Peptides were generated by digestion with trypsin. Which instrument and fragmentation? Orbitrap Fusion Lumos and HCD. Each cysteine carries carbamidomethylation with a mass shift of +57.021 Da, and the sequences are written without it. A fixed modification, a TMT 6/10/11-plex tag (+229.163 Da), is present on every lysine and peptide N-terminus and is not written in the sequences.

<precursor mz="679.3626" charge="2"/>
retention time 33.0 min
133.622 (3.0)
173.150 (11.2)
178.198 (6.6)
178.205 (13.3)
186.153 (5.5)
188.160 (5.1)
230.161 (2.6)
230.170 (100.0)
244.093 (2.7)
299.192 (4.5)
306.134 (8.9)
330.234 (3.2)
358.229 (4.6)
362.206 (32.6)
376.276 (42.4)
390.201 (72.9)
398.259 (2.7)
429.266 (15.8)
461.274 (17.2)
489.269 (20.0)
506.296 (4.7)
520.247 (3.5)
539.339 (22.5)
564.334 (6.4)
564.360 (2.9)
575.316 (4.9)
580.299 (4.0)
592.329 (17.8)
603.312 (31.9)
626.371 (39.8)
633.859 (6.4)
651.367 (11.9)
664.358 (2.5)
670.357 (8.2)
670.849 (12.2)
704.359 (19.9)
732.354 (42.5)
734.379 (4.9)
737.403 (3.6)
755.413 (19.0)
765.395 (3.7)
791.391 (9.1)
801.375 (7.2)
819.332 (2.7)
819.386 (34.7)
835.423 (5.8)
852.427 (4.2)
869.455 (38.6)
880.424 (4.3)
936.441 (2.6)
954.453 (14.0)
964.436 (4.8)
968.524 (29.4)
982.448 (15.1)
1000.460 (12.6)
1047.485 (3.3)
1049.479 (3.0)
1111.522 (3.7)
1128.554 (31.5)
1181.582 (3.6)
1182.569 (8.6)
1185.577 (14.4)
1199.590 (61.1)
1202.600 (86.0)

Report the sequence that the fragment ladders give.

The precursor m/z of 679.3626 at charge 2+ translates to a neutral mass of 1356.711 Da.

y series from the C-terminal end, starting value H2O + H+ (19.018):
y1 376.276: +357.258 = K(+229.16)
y2 539.339: +163.063 = Y
y3 626.371: +87.032 = S
y4 755.413: +129.042 = E
y5 869.455: +114.042 = N
y6 968.524: +99.069 = V
From the end of the y ladder to the whole peptide (MH+): 389.19 = C(+57.02) with the terminal +229.16

For the b series, read from the N-terminus and start from a proton (1.007):
b1 390.201: +389.194 = C(+57.02) with the terminal +229.16
b2 489.269: +99.068 = V
b3 603.312: +114.043 = N
b4 732.354: +129.042 = E
b5 819.386: +87.032 = S
b6 982.448: +163.062 = Y
(MH+ - H2O) less the final b ion: 357.26 = K(+229.16)

The matched sequence, CVNESYK, has a theoretical mass of 1356.711 Da.

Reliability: 99%
Labelled peaks:
intact tag: 230.170
internal-NE: 244.093
a1: 362.206
y1: 376.276
b1: 390.201
a2: 461.274
b2: 489.269
y2: 539.339
a3: 575.316
b3: 603.312
y3: 626.371
precursor-18^2: 670.357
precursor-17^2: 670.849
a4: 704.359
b4: 732.354
y4-18: 737.403
y4: 755.413
a5: 791.391
b5-18: 801.375
b5: 819.386
y5-17: 852.427
y5: 869.455
a6: 954.453
b6-18: 964.436
y6: 968.524
b6: 982.448